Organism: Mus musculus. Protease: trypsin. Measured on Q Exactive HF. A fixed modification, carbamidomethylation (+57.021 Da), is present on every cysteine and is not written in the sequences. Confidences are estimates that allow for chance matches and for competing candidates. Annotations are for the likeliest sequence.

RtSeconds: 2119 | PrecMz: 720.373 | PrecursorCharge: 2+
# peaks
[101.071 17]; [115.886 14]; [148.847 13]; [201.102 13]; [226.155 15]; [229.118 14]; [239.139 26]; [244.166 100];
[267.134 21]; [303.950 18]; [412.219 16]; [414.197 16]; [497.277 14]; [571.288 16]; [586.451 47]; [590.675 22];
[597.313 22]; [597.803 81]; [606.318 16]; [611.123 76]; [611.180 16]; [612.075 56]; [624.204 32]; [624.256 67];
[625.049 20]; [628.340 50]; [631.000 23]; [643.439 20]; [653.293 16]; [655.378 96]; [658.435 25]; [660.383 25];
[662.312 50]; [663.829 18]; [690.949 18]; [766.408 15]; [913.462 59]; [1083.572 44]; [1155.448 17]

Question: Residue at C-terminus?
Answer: Lysine, K.

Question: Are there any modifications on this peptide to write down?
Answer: No.

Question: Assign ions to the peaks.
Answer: 101.071 Q immonium | 226.155 y2-H2O | 229.118 b2 | 244.166 y2 | 412.219 int. EPGK | 414.197 b4 | 597.313 y11-H2O++ | 597.803 y11-NH3++ | 606.318 y11++ | 655.378 y6 | 663.829 y12++ | 766.408 y7-H2O | 913.462 y8 | 1083.572 y10

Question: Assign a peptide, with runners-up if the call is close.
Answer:
1) IDQGLEEPGKEPK, 99%

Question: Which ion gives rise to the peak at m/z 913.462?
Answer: The signal at m/z 913.462 is annotated y8: the last 8 residues (EEPGKEPK), charge 1+.

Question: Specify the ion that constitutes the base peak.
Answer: The identity of the m/z 244.166 peak is y2: the last 2 residues (PK), charge 1+.

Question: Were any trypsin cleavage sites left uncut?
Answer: 1 missed, following K10.

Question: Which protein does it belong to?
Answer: Nestin (Nes, Q6P5H2), residues 1390 to 1402.